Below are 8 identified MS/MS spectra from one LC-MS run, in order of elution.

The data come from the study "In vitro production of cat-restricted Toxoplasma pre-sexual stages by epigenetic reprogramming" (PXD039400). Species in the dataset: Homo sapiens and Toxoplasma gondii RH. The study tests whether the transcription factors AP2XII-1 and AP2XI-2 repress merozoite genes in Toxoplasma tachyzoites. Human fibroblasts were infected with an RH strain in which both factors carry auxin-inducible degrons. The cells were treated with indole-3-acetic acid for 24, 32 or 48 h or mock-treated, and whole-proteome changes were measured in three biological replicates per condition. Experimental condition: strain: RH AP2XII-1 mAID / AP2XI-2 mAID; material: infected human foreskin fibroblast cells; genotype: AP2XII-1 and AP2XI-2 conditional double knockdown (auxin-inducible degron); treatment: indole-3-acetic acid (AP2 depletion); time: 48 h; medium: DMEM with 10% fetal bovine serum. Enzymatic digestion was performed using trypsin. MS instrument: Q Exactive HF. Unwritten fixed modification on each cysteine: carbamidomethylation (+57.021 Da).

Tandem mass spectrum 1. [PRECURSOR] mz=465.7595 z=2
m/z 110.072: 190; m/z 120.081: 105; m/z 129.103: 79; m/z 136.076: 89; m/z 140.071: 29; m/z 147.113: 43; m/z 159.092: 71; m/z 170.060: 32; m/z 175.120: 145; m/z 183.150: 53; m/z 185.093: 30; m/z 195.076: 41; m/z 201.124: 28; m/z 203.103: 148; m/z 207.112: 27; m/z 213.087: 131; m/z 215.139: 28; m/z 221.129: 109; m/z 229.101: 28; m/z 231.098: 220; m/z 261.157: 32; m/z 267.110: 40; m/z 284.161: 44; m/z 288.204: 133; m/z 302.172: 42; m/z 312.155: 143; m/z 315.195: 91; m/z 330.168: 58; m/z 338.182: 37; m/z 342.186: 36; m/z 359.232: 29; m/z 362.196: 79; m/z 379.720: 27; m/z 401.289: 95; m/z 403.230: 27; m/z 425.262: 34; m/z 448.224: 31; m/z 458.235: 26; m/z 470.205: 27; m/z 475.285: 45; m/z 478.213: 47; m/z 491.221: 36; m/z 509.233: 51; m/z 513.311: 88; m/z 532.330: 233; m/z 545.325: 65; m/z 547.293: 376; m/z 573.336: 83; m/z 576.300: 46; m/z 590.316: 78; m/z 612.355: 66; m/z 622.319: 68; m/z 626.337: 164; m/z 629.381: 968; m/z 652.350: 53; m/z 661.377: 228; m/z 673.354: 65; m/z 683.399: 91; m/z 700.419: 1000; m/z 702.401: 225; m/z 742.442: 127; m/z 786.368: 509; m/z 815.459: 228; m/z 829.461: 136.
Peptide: TEAPMILR
Posterior probability: 99%
Close rivals: nothing close
Error: +4.3 ppm
Intensity explained: 46%
Ions assigned: 700.419 [y6], 629.381 [y5], 532.330 [y4], 231.098 [b2], 203.103 [a2], 175.120 [y1], 829.461 [y7], 288.204 [y2], 213.087 [b2-H2O], 401.289 [y3], 315.195 [y5++], 683.399 [y6-NH3], 612.355 [y5-NH3], 342.186 [internal PMI], 229.101 [internal PM]

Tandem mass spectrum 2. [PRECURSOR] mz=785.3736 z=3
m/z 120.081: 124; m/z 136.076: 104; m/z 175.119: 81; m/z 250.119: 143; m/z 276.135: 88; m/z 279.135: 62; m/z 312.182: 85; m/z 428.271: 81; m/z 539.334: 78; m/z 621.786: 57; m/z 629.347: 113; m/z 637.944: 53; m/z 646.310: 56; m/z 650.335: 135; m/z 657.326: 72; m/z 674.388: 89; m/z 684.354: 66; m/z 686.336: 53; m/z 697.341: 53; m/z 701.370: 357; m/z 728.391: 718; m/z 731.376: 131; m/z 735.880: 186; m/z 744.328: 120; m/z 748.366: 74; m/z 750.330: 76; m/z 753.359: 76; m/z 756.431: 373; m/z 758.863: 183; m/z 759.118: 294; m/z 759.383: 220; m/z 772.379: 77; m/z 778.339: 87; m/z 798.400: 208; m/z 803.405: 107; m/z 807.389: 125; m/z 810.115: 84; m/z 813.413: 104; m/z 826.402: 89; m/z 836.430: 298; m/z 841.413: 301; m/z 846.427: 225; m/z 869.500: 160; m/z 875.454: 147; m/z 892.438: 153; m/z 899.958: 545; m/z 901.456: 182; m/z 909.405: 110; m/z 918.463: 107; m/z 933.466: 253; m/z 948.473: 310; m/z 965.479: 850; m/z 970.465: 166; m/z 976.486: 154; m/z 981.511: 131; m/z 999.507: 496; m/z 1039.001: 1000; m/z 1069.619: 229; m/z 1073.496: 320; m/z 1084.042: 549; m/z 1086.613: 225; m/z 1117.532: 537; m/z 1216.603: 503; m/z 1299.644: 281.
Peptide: NYFEETDGVVWVVDSADRPR
Posterior probability: 90%
Close rivals: nothing close
Error: +0.6 ppm
Intensity explained: 32%
Ions assigned: 1039.001 [y18++], 965.479 [y17++], 728.391 [y13++], 701.370 [y6], 836.430 [y15++], 798.400 [y7-H2O], 892.438 [y16-NH3++], 250.119 [a2], 650.335 [y11++], 120.081 [immonium F], 136.076 [immonium Y], 175.119 [y1], 428.271 [y3], 684.354 [y6-NH3]

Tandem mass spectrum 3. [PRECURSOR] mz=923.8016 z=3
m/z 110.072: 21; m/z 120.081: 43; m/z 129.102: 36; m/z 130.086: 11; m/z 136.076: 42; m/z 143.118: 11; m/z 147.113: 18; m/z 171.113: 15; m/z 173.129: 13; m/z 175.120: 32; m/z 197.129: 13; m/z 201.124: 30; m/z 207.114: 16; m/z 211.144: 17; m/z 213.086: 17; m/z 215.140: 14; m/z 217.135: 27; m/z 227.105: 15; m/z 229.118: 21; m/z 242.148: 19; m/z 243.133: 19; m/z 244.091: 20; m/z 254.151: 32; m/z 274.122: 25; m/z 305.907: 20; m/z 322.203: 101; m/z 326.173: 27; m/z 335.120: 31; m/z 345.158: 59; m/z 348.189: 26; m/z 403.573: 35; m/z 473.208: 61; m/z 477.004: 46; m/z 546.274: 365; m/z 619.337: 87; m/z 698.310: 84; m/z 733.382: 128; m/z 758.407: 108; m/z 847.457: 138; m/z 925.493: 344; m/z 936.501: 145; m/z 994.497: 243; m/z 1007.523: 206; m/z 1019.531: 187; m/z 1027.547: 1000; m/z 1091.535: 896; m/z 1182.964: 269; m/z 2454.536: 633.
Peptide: LCALEVLHAISDDQLPM[+15.9949]DISALNSK
Posterior probability: 90%
Close rivals: nothing close
Error: +3.8 ppm
Intensity explained: 58%
Ions assigned: 1027.547 [y10-CH4SO], 1091.535 [y10], 546.274 [y10++], 994.497 [y9], 1007.523 [b9], 936.501 [b8], 847.457 [y8], 619.337 [y6], 473.208 [internal LPM[+15.9949]D], 345.158 [b3], 129.102 [y1-H2O], 348.189 [y3], 274.122 [b2], 110.072 [immonium H], 147.113 [y1], 130.086 [y1-NH3]

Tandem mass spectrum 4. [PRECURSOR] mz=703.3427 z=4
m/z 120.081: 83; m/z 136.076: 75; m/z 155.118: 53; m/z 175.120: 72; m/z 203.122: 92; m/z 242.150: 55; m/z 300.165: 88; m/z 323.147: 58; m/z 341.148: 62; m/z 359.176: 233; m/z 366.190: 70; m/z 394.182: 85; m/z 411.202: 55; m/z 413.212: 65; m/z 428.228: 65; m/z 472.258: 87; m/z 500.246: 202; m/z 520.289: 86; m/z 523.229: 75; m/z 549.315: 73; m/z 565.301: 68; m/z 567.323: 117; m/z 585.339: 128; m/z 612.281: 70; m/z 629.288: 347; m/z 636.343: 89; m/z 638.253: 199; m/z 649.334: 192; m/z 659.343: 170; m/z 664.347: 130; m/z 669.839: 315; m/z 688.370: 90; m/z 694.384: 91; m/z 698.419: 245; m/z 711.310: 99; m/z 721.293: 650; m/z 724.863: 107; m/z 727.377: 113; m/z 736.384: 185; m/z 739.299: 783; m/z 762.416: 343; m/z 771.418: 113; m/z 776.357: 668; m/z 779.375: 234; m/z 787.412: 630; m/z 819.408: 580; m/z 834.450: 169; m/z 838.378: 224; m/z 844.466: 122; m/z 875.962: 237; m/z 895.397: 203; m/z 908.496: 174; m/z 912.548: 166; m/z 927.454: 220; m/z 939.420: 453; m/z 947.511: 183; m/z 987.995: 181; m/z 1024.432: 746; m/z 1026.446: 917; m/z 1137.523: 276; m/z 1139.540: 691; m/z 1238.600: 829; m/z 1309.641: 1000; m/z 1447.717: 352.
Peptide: GGAHAEDTVGELVQHAVLSYFESHEK
Posterior probability: 99%
Close rivals: nothing close
Error: +3.9 ppm
Intensity explained: 59%
Ions assigned: 1309.641 [y11], 1026.446 [y8], 1238.600 [y10], 739.299 [b8], 1024.432 [b11], 1139.540 [y9], 776.357 [y6], 721.293 [b8-H2O], 939.420 [y7], 629.288 [y5], 1137.523 [b12], 779.375 [y13-NH3++], 838.378 [b9], 927.454 [b19-H2O++], 895.397 [b10], 500.246 [y4], 638.253 [b7], 711.310 [a8], 394.182 [b5], 120.081 [immonium F], 523.229 [b6], 136.076 [immonium Y], 366.190 [a5], 413.212 [y3], 323.147 [b4]

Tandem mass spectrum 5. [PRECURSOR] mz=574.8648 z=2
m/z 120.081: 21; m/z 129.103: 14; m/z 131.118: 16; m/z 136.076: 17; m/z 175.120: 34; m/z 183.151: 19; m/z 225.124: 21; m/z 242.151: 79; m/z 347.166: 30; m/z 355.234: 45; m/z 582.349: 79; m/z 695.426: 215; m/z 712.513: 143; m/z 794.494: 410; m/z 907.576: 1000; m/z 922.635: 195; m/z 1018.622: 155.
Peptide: LQLVLFLFR
Posterior probability: 99%
Close rivals: nothing close
Error: +2.9 ppm
Intensity explained: 79%
Ions assigned: 907.576 [y7], 794.494 [y6], 695.426 [y5], 1018.622 [y8-NH3], 242.151 [b2], 355.234 [b3], 175.120 [y1], 225.124 [b2-NH3], 120.081 [immonium F]

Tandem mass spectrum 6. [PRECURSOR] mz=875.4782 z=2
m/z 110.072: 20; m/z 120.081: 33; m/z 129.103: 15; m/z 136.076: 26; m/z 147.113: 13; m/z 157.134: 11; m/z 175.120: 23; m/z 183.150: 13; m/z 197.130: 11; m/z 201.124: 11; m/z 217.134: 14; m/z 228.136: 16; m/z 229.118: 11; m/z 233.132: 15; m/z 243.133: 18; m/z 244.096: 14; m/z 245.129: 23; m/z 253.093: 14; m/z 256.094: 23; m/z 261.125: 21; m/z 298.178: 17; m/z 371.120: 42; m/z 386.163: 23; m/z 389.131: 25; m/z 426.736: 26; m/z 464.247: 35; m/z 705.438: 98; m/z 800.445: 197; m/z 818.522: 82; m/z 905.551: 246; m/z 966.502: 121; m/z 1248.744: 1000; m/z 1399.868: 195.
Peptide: EGSDLPFVSLAFLGGLK
Posterior probability: 90%
Close rivals: nothing close
Error: +4.0 ppm
Intensity explained: 67%
Ions assigned: 1248.744 [y12], 905.551 [y9], 705.438 [y7], 818.522 [y8], 371.120 [b4-H2O], 120.081 [immonium F], 389.131 [b4], 256.094 [b3-H2O], 245.129 [internal PF], 228.136 [internal LGG], 129.103 [y1-H2O], 217.134 [internal PF-CO], 147.113 [y1], 201.124 [internal SL], 229.118 [internal DL]

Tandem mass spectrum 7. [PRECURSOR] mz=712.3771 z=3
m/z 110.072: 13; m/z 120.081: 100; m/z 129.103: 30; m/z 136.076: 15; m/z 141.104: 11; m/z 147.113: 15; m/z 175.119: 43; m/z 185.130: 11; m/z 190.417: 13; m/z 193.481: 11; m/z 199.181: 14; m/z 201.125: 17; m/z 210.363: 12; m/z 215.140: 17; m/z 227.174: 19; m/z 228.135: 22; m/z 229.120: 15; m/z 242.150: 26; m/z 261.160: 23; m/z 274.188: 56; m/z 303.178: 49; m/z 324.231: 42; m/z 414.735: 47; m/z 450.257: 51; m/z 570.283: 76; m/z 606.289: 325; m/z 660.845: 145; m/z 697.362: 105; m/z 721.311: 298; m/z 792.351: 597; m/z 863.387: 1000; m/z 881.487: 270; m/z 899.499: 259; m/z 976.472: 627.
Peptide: QQTFPLLAFLLAADSSEQR
Posterior probability: 90%
Close rivals: nothing close
Error: +1.7 ppm
Intensity explained: 87%
Ions assigned: 863.387 [y8], 976.472 [y9], 792.351 [y7], 606.289 [y5], 721.311 [y6], 881.487 [b8-H2O], 899.499 [b8], 697.362 [b6-H2O], 120.081 [immonium F], 303.178 [y2], 175.119 [y1], 324.231 [internal PLL], 261.160 [internal FL], 227.174 [internal LL], 199.181 [internal LL-CO], 185.130 [internal LA]

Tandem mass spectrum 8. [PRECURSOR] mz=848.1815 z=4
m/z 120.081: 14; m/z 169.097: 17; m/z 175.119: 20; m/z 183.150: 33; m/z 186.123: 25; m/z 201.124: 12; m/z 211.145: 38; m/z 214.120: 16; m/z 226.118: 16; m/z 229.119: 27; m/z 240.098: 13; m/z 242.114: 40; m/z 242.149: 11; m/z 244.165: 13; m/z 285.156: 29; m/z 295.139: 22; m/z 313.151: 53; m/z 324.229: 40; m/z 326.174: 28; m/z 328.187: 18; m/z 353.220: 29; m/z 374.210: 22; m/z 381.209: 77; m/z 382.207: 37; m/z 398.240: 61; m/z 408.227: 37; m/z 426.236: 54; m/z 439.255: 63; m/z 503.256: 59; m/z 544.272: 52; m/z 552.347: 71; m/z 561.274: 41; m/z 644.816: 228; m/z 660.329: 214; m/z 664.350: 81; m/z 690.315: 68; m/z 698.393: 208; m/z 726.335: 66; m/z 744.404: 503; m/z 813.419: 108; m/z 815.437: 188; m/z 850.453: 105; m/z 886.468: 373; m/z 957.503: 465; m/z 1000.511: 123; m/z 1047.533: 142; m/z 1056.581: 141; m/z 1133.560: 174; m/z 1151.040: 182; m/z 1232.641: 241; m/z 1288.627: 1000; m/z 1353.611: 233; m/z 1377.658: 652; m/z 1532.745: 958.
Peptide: SGPALPLLDLLESDAHDLPFPGSSFDSVLSHR
Posterior probability: 90%
Close rivals: nothing close
Error: +0.9 ppm
Intensity explained: 54%
Ions assigned: 1288.627 [y12], 1532.745 [y14], 1377.658 [y25++], 644.816 [y12++], 698.393 [y6], 815.437 [b16++], 1047.533 [y9], 813.419 [y7], 439.255 [internal PLLD], 398.240 [a5], 426.236 [b5], 313.151 [b4], 242.114 [b3], 324.229 [internal LPL], 211.145 [internal LP], 408.227 [b5-H2O], 183.150 [internal LP-CO], 285.156 [a4], 326.174 [internal DLP], 229.119 [internal LD], 295.139 [b4-H2O], 175.119 [y1], 169.097 [internal PA], 214.120 [a3], 226.118 [internal GPA], 120.081 [immonium F], 201.124 [internal LS]